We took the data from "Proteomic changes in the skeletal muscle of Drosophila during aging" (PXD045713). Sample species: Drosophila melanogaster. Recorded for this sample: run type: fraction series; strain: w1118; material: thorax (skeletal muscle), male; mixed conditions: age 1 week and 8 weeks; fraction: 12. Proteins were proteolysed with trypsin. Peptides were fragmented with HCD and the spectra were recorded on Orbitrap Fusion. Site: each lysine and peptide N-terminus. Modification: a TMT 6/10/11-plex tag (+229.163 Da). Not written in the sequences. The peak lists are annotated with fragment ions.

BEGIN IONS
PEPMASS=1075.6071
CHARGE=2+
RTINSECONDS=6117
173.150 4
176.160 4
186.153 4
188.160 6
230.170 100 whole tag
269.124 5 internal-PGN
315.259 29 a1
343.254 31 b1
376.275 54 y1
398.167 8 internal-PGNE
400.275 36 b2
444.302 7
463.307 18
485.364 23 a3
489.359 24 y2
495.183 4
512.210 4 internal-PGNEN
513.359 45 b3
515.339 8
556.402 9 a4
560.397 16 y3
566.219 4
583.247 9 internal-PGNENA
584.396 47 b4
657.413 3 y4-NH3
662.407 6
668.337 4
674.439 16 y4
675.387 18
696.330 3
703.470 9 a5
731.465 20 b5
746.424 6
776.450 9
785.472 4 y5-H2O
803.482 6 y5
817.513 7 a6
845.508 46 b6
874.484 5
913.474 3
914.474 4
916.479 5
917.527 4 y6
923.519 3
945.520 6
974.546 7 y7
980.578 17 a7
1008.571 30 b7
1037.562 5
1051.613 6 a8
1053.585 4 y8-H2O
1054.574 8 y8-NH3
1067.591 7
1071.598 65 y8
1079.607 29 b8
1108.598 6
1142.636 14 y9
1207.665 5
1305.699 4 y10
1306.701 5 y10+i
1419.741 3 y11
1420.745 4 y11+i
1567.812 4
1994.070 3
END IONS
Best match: IGLAFNYAPGNENALK
Certainty: secure
PTMs: only the fixed ones
Calculated mass: 2149.1937 Da
Mass error: +2.7 ppm
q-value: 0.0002
Protein: Protein 4.1 homolog (cora, Q9V8R9)
Protein positions: 605-620
Species: Drosophila melanogaster
Order taken from the database: none